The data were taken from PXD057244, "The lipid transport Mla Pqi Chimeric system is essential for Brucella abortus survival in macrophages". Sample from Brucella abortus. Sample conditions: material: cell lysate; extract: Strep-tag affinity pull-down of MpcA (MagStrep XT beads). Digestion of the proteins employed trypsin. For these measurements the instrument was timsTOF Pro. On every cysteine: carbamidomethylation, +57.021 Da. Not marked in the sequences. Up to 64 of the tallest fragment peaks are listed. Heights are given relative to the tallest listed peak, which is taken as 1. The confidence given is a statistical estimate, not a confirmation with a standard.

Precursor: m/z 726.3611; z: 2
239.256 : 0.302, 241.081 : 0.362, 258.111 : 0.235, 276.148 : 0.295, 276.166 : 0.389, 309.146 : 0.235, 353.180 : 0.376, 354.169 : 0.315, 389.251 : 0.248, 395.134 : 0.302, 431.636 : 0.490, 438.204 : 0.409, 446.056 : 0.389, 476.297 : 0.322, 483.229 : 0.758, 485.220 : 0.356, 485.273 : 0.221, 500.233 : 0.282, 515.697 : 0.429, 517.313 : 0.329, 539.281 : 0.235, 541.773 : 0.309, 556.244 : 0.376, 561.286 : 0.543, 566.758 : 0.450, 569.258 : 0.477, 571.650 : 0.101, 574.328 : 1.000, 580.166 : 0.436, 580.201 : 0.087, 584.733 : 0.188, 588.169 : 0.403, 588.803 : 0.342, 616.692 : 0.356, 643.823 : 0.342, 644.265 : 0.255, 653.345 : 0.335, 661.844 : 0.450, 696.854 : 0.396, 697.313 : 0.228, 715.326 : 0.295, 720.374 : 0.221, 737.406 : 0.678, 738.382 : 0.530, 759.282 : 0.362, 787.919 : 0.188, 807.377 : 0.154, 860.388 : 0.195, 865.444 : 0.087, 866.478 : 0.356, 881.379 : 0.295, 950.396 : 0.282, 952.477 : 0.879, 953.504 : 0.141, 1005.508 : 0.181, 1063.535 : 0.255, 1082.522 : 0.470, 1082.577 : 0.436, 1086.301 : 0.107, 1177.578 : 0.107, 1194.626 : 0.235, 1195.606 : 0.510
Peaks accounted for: 276.166 y_2 +TR | 389.251 y_3 +I | 517.313 y_4 +Q | 574.328 y_5 +G | 737.406 y_6 +Y | 865.444 y_7 +Q | 952.477 y_8 +S | 1194.626 y_10 +IE | 661.844 y_11++ +Q | 258.111 b_2 +EQ | 500.233 b_4 +IE | 715.326 b_6 +SQ | 720.374 y_6-NH3 | 1063.535 y_9-H2O | 1177.578 y_10-NH3 | 588.803 y_10-H2O++ | 241.081 b_2-NH3 | 353.180 b_3-H2O | 354.169 b_3-NH3 | 569.258 b_5-H2O | 697.313 b_6-H2O | 860.388 b_7-H2O
Match: EQIESQYGQITR (99%)
Chemical formula: C61H98N18O23; Error: +1.7 ppm; Matched intensity: 37%; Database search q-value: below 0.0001; Source protein: Trigger factor (tig, Q57DK9); Taxon: Brucella abortus; Neutral mass: 1450.708 Da; Residues the ladder does not order: I3-E4, T11-R12